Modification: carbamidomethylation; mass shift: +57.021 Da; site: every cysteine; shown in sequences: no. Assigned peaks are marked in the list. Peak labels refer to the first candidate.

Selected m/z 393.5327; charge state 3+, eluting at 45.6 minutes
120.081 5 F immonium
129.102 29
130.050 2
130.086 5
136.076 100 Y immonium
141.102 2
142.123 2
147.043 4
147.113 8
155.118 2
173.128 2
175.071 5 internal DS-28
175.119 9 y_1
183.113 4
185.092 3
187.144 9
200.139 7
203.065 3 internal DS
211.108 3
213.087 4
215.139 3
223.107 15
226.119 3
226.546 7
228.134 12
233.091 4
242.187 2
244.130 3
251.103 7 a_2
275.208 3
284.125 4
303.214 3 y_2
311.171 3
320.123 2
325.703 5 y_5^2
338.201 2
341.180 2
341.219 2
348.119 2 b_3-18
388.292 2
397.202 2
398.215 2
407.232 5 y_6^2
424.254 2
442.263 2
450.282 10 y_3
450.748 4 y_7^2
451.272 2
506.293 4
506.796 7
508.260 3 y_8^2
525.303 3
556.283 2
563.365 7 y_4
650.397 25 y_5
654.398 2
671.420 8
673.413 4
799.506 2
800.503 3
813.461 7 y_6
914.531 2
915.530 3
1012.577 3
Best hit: YDSYSLFKR (high, 99%)
Formula: C55H79N13O16
Theoretical neutral mass: 1177.5768 Da
Matched intensity: 49%
Bond coverage: 8 of 8
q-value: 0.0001
Protein: Uncharacterized protein (Ferpe_1037, H9UCA1)
Measured neutral mass: 1177.576 Da

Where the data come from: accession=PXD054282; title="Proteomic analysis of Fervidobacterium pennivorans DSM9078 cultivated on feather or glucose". Sample species: Fervidobacterium pennivorans DSM 9078. The proteins were cleaved with trypsin. Spectra were acquired on Orbitrap Exploris 480.